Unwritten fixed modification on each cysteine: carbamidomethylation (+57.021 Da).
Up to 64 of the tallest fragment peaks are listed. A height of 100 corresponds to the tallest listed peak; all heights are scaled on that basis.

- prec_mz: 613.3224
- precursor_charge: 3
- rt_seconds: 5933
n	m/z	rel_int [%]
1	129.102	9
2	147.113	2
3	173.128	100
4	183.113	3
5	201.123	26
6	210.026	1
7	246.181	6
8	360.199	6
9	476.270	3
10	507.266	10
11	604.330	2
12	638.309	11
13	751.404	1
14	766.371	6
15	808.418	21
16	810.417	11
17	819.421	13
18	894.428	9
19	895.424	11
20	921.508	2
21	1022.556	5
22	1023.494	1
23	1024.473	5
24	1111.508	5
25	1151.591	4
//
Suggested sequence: TVETQKETLGFQTEVK, 99%
PTMs: none | Chemical formula: C80H132N20O29 | Monoisotopic mass: 1836.9469 Da | Matched intensity: 79% | Bonds covered: 10 of 15 | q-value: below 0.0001 | Source protein: Chaperone protein HtpG (htpG, Q88FB9) | Organism: Pseudomonas putida | Stretches of unproven order: T1-V2, E3-K6, T13-E14
Fragment matches:
* 173.128 = a2
* 201.123 = b2
* 808.418 = y7
* 819.421 = y14++
* 810.417 = y14-H2O++
* 507.266 = b9-NH3++
* 129.102 = y1-H2O
* 246.181 = y2
* 1022.556 = y9
* 1151.591 = y10
* 476.270 = y4
* 183.113 = b2-H2O
* 921.508 = y8
* 604.330 = y5
* 147.113 = y1
* 751.404 = y6
Further peaks fit a co-eluting peptide: LSEGAQMFANR (2+, m/z 612.29): y3 360.199, y5 638.309, y6 766.371, y8 894.428

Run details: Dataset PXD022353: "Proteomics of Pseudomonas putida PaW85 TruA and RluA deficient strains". Derived from Pseudomonas putida KT2440. Sample details: strain: PaW85 (KT2440 isogenic); material: whole cells; genotype: truA deletion; medium: M9 glucose + casamino acids; time: mid-log phase. Enzymatic digestion was performed using trypsin. Instrument used: LTQ Orbitrap XL.